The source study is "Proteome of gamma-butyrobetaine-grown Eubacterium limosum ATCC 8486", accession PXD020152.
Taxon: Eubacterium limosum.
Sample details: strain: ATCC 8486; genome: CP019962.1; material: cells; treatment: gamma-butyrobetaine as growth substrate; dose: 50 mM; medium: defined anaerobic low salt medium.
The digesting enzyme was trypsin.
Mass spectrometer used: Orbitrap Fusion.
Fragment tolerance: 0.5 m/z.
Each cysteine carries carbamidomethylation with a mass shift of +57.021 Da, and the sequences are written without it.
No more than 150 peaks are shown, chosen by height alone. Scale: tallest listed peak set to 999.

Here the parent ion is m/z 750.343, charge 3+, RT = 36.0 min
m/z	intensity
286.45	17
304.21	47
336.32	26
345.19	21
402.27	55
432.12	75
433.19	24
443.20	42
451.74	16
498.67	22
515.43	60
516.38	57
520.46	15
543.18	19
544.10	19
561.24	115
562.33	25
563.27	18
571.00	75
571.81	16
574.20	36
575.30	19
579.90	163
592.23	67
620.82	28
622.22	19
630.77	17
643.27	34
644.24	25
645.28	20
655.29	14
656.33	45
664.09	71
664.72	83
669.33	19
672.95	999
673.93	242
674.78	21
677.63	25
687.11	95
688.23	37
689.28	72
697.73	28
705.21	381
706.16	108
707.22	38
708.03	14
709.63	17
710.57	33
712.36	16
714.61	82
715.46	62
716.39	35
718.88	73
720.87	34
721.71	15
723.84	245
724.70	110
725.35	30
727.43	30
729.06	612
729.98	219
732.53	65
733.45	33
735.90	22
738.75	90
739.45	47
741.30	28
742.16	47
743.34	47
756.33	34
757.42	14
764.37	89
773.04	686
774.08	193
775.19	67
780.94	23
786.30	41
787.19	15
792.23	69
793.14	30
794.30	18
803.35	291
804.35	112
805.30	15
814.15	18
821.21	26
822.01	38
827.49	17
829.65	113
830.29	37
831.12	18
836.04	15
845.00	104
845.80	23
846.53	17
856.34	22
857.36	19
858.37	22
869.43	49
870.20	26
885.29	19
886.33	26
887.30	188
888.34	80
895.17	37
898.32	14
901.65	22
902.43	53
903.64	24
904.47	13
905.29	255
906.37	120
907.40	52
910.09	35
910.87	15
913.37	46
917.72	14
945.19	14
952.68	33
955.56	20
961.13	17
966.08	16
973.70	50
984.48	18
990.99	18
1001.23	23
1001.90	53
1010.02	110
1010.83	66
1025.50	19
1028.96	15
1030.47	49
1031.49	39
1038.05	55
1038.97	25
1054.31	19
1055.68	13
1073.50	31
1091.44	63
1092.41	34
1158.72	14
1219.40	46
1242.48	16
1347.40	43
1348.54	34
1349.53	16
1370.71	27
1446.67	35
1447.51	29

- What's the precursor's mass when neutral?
  With 1.00728 as the proton mass, (m/z − 1.00728) × 3 = 2248.007 Da.

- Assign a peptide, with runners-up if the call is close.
  TEDDMLSIWQQVNQEQER
Probability correct: 99%

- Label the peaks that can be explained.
  304.21 [y2+], 432.12 [y3+], 561.24 [y4+], 689.28 [y5+], 803.35 [y6+], 902.43 [y7+], 1030.47 [y8+], 579.90 [y9++], 672.95 [y10++], 729.06 [y11++], 773.04 [y12++], 829.65 [y13++], 1010.02 [y16++], 592.23 [b5+], 705.21 [b6+], 792.23 [b7+], 905.29 [b8+], 1091.44 [b9+], 1219.40 [b10+], 1446.67 [b12+], 723.84 [b12++], 845.00 [b14++], 687.11 [b6-H2O+], 887.30 [b8-H2O+], 433.19 [y3+ 13C], 562.33 [y4+ 13C], 688.23 [b6-H2O+ 13C], 706.16 [b6+ 13C], 793.14 [b7+ 13C], 804.35 [y6+ 13C], 888.34 [b8-H2O+ 13C], 906.37 [b8+ 13C], 1031.49 [y8+ 13C], 1092.41 [b9+ 13C], 1447.51 [b12+ 13C]

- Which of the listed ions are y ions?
  y2, y3, y4, y5, y6, y7, y8, y9, y10, y11, y12, y13 and y16.

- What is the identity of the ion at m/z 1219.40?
  For m/z 1219.40, the assignment is b10+: the first 10 residues (TEDDMLSIWQ), charge 1+.

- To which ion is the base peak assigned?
  The signal at m/z 672.95 corresponds to y10++, namely the last 10 residues (WQQVNQEQER), charge 2+.